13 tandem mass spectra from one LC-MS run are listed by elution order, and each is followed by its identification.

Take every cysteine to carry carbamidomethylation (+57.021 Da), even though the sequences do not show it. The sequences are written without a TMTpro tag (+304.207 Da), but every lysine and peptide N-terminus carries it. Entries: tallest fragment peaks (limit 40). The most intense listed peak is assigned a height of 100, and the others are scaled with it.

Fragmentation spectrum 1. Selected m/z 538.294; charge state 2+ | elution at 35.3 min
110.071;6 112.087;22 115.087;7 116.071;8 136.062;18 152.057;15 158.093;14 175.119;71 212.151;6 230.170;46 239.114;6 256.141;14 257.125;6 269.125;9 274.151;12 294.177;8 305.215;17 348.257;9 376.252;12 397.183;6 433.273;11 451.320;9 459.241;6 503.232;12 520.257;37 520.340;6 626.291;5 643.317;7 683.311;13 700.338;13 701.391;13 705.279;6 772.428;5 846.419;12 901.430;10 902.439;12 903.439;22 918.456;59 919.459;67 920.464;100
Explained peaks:
y1 +R: 175.119
y7: 643.317
y8 +G: 700.338
b1 +A: 376.252
b2 +G: 433.273
b6: 701.391
b7 +A: 772.428
y1-NH3: 158.093
y7-NH3: 626.291
y8-NH3: 683.311
a1: 348.257
int GPGG: 269.125
immonium R-NH3: 112.087
intact tag: 305.215
Leading candidate: AGPGGGAER
P(correct): 99%
PTMs: only the fixed ones

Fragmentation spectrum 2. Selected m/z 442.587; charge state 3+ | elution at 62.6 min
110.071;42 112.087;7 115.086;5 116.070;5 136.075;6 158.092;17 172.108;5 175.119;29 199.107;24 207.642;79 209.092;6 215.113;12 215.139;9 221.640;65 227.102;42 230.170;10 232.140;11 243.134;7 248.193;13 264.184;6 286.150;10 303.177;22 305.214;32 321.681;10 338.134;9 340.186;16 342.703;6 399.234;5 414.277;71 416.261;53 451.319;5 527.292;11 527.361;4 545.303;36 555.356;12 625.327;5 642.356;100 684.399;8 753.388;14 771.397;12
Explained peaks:
y1 +R: 175.119
y2 +G: 232.140
y3 +A: 303.177
y4 +L: 416.261
y5 +E: 545.303
y6 +P: 642.356
y6++: 321.681
y7 +E: 771.397
b1++ +H: 221.640
b2 +I: 555.356
b3 +E: 684.399
b3++: 342.703
y1-NH3: 158.092
y2-NH3: 215.113
y3-NH3: 286.150
y4-NH3: 399.234
y5-H2O: 527.292
y6-NH3: 625.327
y7-H2O: 753.388
a1: 414.277
a2: 527.361
int EP-CO: 199.107
int EP-H2O: 209.092
int IE-CO: 215.139
int EP: 227.102
int IE: 243.134
int IEP: 340.186
immonium H: 110.071
immonium R-NH3: 112.087
intact tag: 305.214
Leading candidate: HIEPELAGR
P(correct): 99%
PTMs: only the fixed ones; Organism: Homo sapiens

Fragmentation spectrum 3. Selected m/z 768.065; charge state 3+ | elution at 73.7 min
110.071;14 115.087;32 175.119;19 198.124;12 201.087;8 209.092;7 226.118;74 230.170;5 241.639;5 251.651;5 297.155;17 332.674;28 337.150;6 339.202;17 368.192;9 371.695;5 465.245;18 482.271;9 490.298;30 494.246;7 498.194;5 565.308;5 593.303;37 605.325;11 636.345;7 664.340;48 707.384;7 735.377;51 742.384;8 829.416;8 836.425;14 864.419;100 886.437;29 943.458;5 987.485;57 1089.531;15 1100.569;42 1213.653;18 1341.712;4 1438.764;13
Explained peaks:
y1 +R: 175.119
y4 +TTI: 490.298
y5 +D: 605.325
y6 +H: 742.384
y6++: 371.695
y7 +S: 829.416
y8 +G: 886.437
y9 +T: 987.485
y9++: 494.246
y10 +I: 1100.569
y11 +I: 1213.653
y12 +Q: 1341.712
y13 +P: 1438.764
b1 +C: 465.245
b2 +Q: 593.303
b3 +A: 664.340
b4 +A: 735.377
b5 +E: 864.419
b7 +PQ: 1089.531
b6-H2O: 943.458
a2: 565.308
a3: 636.345
a4: 707.384
a5: 836.425
int PQ-CO: 198.124
int AE: 201.087
int PQ: 226.118
int PQI: 339.202
immonium H: 110.071
Leading candidate: CQAAEPQIITGSHDTTIR
P(correct): 99%
PTMs: only the fixed ones; Organism: Homo sapiens

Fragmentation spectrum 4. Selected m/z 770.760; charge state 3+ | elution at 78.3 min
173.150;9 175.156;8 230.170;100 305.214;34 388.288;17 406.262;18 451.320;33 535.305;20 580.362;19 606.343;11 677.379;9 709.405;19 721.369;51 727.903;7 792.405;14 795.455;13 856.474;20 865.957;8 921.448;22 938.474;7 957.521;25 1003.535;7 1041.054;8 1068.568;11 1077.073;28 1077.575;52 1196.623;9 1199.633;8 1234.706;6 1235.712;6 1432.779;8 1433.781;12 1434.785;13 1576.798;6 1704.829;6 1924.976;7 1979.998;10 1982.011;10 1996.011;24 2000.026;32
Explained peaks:
y1 +K: 451.320
y2 +E: 580.362
y3 +E: 709.405
y4 +F: 856.474
y5 +T: 957.521
y8++ +AEK: 795.455
b1 +T: 406.262
b2 +E: 535.305
b3 +A: 606.343
b4 +D: 721.369
b5 +A: 792.405
b6 +E: 921.448
b7++ +K: 677.379
b8++ +T: 727.903
b10++ +FE: 865.957
intact tag: 305.214
Leading candidate: TEADAEKTFEEK
P(correct): 99%
PTMs: only the fixed ones; Organism: Homo sapiens

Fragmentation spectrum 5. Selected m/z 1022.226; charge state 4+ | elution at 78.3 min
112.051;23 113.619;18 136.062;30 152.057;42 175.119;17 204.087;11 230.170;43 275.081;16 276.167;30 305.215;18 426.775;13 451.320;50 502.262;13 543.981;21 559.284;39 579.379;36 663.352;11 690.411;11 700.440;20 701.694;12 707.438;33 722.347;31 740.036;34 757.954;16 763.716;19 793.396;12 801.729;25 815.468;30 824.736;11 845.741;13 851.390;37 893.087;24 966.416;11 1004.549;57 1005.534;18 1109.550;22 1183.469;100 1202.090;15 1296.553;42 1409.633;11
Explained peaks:
y1 +R: 175.119
y2 +T: 276.167
y4 +PE: 502.262
y5 +G: 559.284
y6 +Y: 722.347
y7 +E: 851.390
y8 +D: 966.416
y10 +CG: 1183.469
y11 +I: 1296.553
y12 +L: 1409.633
b2++ +KD: 426.775
b4++ +KD: 700.440
b5++ +D: 757.954
b6++ +D: 815.468
b6+++: 543.981
b10+++: 663.352
b11+++ +D: 701.694
b12++ +D: 1109.550
b12+++: 740.036
b13+++ +A: 763.716
b14++ +N: 1202.090
b14+++: 801.729
b16+++ +CN: 893.087
int NC: 275.081
intact tag: 305.215
Leading candidate: KDKDDDGGEDDDANCNLICGDEYGPETR
P(correct): 99%
PTMs: only the fixed ones; Organism: Homo sapiens

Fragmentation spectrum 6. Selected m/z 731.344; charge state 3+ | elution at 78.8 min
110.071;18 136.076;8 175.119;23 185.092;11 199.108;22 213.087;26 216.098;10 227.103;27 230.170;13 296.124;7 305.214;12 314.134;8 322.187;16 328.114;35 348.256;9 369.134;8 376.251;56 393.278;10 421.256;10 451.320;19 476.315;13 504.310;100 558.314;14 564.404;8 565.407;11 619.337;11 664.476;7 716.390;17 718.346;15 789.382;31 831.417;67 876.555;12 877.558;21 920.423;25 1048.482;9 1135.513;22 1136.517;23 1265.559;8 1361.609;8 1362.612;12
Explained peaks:
y1 +R: 175.119
y2 +F: 322.187
y3 +V: 421.256
y4 +H: 558.314
y5 +C: 718.346
y6 +A: 789.382
y7 +M: 920.423
y8 +Q: 1048.482
y9 +S: 1135.513
y11 +PE: 1361.609
b1 +A: 376.251
b2 +Q: 504.310
b4 +PD: 716.390
b5 +D: 831.417
a1: 348.256
a2: 476.315
int PD-CO: 185.092
int PE-CO: 199.108
int PD: 213.087
int SQ: 216.098
int PE: 227.103
int PES-H2O: 296.124
int PES: 314.134
int PDD: 328.114
int ACH: 369.134
immonium H: 110.071
intact tag: 305.214
y9 isotope: 1136.517
y11 isotope: 1362.612
Leading candidate: AQPDDPESQMACHVFR
P(correct): 99%
PTMs: only the fixed ones; Organism: Homo sapiens

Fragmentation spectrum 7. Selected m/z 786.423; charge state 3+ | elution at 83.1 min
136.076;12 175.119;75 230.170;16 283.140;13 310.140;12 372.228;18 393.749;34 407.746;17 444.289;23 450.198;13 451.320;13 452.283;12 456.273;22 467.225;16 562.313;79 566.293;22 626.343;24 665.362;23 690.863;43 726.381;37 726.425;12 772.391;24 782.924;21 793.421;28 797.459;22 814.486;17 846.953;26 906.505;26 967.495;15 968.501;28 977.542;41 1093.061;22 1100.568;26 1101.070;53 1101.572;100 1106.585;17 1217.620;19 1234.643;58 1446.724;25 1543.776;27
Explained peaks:
y1 +R: 175.119
y3 +YE: 467.225
y4 +V: 566.293
y5 +V: 665.362
y6 +Q: 793.421
y7 +L: 906.505
y8 +A: 977.542
y9 +E: 1106.585
y10 +Q: 1234.643
y12 +PD: 1446.724
y13 +P: 1543.776
y13++: 772.391
b4++: 372.228
b5 +A: 814.486
b5++: 407.746
b6++ +P: 456.273
b8++ +PD: 562.313
b9++ +Q: 626.343
b10++ +E: 690.863
b11++ +A: 726.381
b12++ +L: 782.924
b13++ +Q: 846.953
y3-NH3: 450.198
y10-NH3: 1217.620
b4-NH3: 726.425
b5-NH3: 797.459
int PGQ: 283.140
int PPD: 310.140
immonium Y: 136.076
Leading candidate: RPGQAPPDQEALQVVYER
P(correct): 99%
PTMs: only the fixed ones; Organism: Homo sapiens

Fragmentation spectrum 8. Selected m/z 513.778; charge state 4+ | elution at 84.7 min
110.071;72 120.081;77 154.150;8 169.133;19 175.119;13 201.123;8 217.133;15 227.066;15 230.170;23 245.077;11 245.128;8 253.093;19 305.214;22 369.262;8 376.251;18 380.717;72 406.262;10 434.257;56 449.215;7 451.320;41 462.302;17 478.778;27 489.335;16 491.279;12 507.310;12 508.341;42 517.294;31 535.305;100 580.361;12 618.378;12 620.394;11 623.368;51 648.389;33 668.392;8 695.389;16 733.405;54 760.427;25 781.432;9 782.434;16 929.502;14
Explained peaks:
y1 +K: 451.320
y2 +G: 508.341
y3 +D: 623.368
y4 +H: 760.427
y4++: 380.717
y6++ +PV: 478.778
b1 +E: 434.257
b2 +T: 535.305
b3 +L: 648.389
b2-H2O: 517.294
a1: 406.262
a2: 507.310
a3: 620.394
int FP-CO: 217.133
int ED-H2O: 227.066
int ED: 245.077
int FP: 245.128
int HD: 253.093
int PVHD: 449.215
immonium H: 110.071
immonium F: 120.081
intact tag: 305.214
Leading candidate: ETLEDGFPVHDGK
P(correct): 99%
PTMs: only the fixed ones; Organism: Homo sapiens

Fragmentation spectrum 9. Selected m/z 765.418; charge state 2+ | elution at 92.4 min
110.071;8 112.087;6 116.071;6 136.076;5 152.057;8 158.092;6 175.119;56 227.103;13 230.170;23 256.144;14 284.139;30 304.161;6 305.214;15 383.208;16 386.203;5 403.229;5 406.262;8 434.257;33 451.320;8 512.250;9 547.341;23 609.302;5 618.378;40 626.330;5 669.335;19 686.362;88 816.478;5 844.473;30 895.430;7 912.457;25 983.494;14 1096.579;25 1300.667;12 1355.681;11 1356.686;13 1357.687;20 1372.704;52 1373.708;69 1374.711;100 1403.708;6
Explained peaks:
y1 +R: 175.119
y2 +E: 304.161
y3 +V: 403.229
y5 +PW: 686.362
y7 +PE: 912.457
y8 +A: 983.494
y9 +L: 1096.579
b1 +E: 434.257
b2 +L: 547.341
b3 +A: 618.378
b5 +PE: 844.473
y1-NH3: 158.092
y3-NH3: 386.203
y5-NH3: 669.335
y7-NH3: 895.430
a1: 406.262
a5: 816.478
int PE: 227.103
int PW-CO: 256.144
int PW: 284.139
int PWV: 383.208
int EPWV: 512.250
int PEPWV: 609.302
immonium R-NH3: 112.087
intact tag: 305.214
Leading candidate: ELAPEPWVER
P(correct): 99%
PTMs: only the fixed ones; Organism: Homo sapiens

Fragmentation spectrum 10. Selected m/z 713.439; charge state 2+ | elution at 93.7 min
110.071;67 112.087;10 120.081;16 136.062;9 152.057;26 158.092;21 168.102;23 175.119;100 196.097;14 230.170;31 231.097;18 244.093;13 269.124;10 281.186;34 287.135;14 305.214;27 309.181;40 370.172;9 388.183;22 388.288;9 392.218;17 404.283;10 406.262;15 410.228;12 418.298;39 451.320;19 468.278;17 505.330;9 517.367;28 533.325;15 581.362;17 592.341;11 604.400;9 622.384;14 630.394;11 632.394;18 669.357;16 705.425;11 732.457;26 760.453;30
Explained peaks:
y1 +K: 451.320
y3 +GN: 622.384
b1 +T: 406.262
b2 +W: 592.341
b3 +L: 705.425
intact tag: 305.214
Leading candidate: TWLVGNK
P(correct): 90%
PTMs: only the fixed ones; Organism: Homo sapiens

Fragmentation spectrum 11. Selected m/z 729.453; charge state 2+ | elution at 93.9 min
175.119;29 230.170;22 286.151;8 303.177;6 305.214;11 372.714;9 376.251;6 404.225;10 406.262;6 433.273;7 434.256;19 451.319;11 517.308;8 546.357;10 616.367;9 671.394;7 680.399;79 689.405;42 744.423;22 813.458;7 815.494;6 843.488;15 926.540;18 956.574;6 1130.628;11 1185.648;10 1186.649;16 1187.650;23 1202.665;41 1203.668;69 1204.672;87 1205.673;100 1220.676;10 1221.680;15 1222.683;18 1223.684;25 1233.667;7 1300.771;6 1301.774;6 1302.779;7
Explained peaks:
y1 +K: 451.319
b1 +A: 376.251
b2 +G: 433.273
b3 +I: 546.357
intact tag: 305.214
Leading candidate: AGIFQSVK
P(correct): 85%
PTMs: only the fixed ones; Organism: Homo sapiens

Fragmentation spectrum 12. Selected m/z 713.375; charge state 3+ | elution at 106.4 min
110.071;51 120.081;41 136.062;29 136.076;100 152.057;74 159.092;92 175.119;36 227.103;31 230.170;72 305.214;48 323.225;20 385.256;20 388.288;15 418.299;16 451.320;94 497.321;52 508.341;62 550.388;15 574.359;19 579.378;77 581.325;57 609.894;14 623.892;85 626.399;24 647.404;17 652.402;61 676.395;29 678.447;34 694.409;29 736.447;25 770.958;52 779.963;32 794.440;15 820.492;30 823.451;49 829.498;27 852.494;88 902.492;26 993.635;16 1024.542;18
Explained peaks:
y1 +R: 175.119
y3 +PI: 385.256
y5 +LQ: 626.399
y7 +PE: 852.494
y9 +GD: 1024.542
b2 +FE: 581.325
b3 +I: 694.409
b4 +E: 823.451
b3-H2O: 676.395
immonium F: 120.081
immonium Y: 136.076
intact tag: 305.214
Leading candidate: FEIEYQGDPELQPIR
P(correct): 99%
PTMs: only the fixed ones; Organism: Homo sapiens

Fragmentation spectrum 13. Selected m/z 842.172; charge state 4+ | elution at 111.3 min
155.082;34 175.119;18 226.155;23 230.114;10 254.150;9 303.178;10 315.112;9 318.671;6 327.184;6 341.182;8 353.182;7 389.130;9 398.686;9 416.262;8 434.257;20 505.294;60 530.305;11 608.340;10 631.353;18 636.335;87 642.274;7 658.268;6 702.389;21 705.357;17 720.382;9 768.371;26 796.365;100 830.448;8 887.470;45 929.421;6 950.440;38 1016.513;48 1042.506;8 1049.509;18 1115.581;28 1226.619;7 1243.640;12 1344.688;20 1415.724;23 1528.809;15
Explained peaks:
y1 +R: 175.119
y2 +Q: 303.178
y3 +L: 416.262
y4 +N: 530.305
y5 +T: 631.353
y6 +A: 702.389
y7 +Q: 830.448
y8 +G: 887.470
y9 +E: 1016.513
y10 +V: 1115.581
y11 +Q: 1243.640
y12 +T: 1344.688
y13 +A: 1415.724
y14 +L: 1528.809
b1 +E: 434.257
b2 +A: 505.294
b3 +M: 636.335
b4 +C: 796.365
b6 +PG: 950.440
b7 +V: 1049.509
y11-NH3: 1226.619
a3: 608.340
a4: 768.371
int PG: 155.082
int TQ: 230.114
int PGV: 254.150
int CPG: 315.112
int PGVS: 341.182
int MCP: 389.130
Leading candidate: EAMCPGVSGEDSSLLLATQVEGQATNLQR
P(correct): 99%
PTMs: only the fixed ones; Organism: Homo sapiens

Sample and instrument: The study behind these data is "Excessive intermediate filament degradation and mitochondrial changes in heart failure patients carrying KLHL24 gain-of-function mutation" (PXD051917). This sample is of Homo sapiens origin. The study asks how a gain-of-function mutation in the ubiquitin ligase adaptor KLHL24 causes heart failure. It compares patient-derived induced pluripotent stem cell cardiomyocytes carrying the mutation with gene-repaired isogenic controls by TMT proteomics, and patient left ventricle tissue with control tissue by label-free proteomics. Proteins were proteolysed with trypsin. Instrument used: Orbitrap Exploris 480. Fragmentation used: HCD.